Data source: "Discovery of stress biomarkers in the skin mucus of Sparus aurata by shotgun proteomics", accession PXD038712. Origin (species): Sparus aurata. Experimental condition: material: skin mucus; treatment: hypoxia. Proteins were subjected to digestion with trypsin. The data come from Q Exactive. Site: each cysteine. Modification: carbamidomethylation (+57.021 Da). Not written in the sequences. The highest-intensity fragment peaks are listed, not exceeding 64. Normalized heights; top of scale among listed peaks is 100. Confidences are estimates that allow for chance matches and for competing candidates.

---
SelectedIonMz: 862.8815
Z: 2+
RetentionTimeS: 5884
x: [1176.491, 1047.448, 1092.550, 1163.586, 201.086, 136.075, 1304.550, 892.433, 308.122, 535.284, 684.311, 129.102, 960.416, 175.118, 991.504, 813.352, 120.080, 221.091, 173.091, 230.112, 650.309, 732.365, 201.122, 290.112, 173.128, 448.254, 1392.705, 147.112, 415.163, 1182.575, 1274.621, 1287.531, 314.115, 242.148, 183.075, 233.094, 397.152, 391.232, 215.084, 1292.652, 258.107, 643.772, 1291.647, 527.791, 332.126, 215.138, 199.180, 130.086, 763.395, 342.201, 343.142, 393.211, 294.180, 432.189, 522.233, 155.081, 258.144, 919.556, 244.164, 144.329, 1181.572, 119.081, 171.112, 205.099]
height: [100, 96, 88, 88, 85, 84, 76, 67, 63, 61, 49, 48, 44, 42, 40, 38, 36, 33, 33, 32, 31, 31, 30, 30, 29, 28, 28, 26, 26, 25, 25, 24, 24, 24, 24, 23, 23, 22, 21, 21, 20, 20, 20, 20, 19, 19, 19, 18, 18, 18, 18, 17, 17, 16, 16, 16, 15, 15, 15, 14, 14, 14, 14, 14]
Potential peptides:
  YGSLQESFESYQMR (0.99)
Mods: none | Formula: C75H109N19O26S | Mass error: -1.6 ppm | Matched intensity: 35% | Backbone bonds with an ion: 9 of 13 | Protein match: VPS37B subunit of ESCRT-I b (VPS37B, A0A671W6T6) | Neutral mass: 1723.748 Da
Identified fragments:
  120.080 imm F
  136.075 imm Y
  175.118 y1
  221.091 b2
  258.144 int(GSL)
  290.112 b3-H2O
  308.122 b3
  643.772 y10-H2O++
  684.311 y5
  813.352 y6
  960.416 y7
  1047.448 y8
  1176.491 y9
  1287.531 y10-NH3
  1304.550 y10
Further peaks fit a co-eluting peptide: EAMTQATVELDSGPFK (2+), giving y1 147.112, b2 201.086, y2 294.180, b3 332.126, y3 391.232, y4 448.254, y5 535.284, y6 650.309, y7 763.395, y8 892.433, y9 991.504, y10 1092.550, y11 1163.586, y12 1291.647